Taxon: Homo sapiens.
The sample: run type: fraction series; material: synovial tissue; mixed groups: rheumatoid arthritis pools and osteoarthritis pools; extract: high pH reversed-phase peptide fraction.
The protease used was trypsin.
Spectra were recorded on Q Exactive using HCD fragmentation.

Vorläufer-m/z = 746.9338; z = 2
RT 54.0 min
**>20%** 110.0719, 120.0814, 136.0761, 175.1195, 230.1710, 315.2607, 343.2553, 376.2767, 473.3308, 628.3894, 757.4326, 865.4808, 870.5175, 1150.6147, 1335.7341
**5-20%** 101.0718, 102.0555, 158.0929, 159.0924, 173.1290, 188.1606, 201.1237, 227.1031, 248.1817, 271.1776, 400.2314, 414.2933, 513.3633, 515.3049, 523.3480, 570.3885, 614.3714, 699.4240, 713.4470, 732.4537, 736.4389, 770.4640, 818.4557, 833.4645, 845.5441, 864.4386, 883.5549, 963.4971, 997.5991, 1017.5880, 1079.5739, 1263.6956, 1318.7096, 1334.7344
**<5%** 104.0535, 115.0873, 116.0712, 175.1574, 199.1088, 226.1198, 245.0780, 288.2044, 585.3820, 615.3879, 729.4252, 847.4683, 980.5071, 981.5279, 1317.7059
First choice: [+229.1629]-IAVDELFTSLR
Est. probability: 99%
Formula: C65[13C]4H114N15[15N]O20 | Monoisotopic mass: 1491.8500 Da | Matched intensity: 55% | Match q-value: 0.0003 | From protein: Sec1 family domain-containing protein 2 (SCFD2, Q8WU76) | Protein's organism: Homo sapiens | Residues the ladder does not order: T8-S9
Ion assignments: intact tag at 230.1710, F immonium at 120.0814, y1 at 175.1195, b5 at 757.4326, y7 at 865.4808, y10 at 1150.6147, b1 at 343.2553, b6 at 870.5175, b4 at 628.3894, a1 at 315.2607, b2 at 414.2933, y6 at 736.4389, internal SL-CO at 173.1290, y1-NH3 at 158.0929, b3 at 513.3633, y9 at 1079.5739, E immonium at 102.0555, y2-NH3 at 271.1776, internal SL at 201.1237, b7 at 1017.5880, y8 at 980.5071, internal DE at 245.0780, y7-H2O at 847.4683, y2 at 288.2044